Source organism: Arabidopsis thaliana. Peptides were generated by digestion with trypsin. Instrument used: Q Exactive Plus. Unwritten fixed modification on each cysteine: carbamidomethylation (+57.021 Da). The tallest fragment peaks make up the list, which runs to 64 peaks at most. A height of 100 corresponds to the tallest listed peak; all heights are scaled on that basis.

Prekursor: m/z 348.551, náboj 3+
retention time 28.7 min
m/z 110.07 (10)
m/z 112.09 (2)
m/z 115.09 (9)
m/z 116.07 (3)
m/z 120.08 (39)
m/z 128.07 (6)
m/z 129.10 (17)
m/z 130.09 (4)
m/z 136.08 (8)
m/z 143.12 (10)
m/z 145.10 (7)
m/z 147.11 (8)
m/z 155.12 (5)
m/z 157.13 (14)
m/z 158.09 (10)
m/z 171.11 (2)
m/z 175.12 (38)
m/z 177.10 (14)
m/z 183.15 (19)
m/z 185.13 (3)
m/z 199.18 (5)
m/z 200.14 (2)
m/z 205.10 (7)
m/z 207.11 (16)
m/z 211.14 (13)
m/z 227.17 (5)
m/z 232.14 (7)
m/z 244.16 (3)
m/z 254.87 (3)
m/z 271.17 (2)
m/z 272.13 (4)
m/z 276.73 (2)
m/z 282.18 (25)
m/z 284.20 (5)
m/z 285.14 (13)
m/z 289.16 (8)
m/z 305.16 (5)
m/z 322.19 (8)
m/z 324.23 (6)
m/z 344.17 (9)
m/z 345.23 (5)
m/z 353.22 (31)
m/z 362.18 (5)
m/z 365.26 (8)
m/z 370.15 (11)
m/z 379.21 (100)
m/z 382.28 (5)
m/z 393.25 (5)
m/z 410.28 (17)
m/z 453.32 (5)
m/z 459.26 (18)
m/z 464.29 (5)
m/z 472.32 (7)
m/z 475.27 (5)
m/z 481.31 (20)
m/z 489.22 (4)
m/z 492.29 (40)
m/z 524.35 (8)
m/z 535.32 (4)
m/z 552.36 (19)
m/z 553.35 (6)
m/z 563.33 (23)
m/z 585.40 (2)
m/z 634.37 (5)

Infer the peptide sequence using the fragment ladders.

The precursor at m/z 348.551 with charge 3+ has a neutral mass of 1042.631 Da.

y ladder (C-terminus first), start = water + proton (19.018):
y1 175.12: +156.10 = R
y2 322.19: +147.07 = F
y3 379.21: +57.02 = G
y4 492.29: +113.08 = L/I
y5 563.33: +71.04 = A
y6 634.37: +71.04 = A
Subtract the last y ion from the whole peptide (MH+): 409.27 = a gap (residues unknown)

b ions read from the N-terminal end; the starting point is a proton (1.007):
b2 200.14: +199.13 = a gap that fits A + K (order open)
b4 410.28: +210.14 = a gap that fits L/I + P (order open)
b5 481.31: +71.03 = A
b6 552.36: +71.05 = A

What the steps support is <gap 199.13><gap 210.14>AALGFR; they leave the rest open. Each L may be isoleucine.

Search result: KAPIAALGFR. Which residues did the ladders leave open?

199.13 Da is KA, whose residues add up to 199.132.
210.14 Da is PI, whose residues add up to 210.137.
Total: 1042.629 Da calculated, 1042.631 Da from the precursor.

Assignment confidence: 99%
Ion assignments:
ion	m/z
y(1)	175.12
y(2)	322.19
y(3)	379.21
y(4)	492.29
y(5)	563.33
y(6)	634.37
b(2)	200.14
b(4)	410.28
b(5)	481.31
b(6)	552.36
y(1)-NH3	158.09
y(2)-NH3	305.16
y(3)-NH3	362.18
y(4)-NH3	475.27
b(4)-NH3	393.25
b(5)-NH3	464.29
b(6)-NH3	535.32
b(8)-NH3++	353.22
a(4)	382.28
a(5)	453.32
a(6)	524.35
internal LG-CO	143.12
internal IA-CO	157.13
internal LG	171.11
internal GF-CO	177.10
internal PI-CO	183.15
internal IA	185.13
internal GF	205.10
internal PI	211.14
internal API	282.18
imm(R-NH3)	112.09
imm(F)	120.08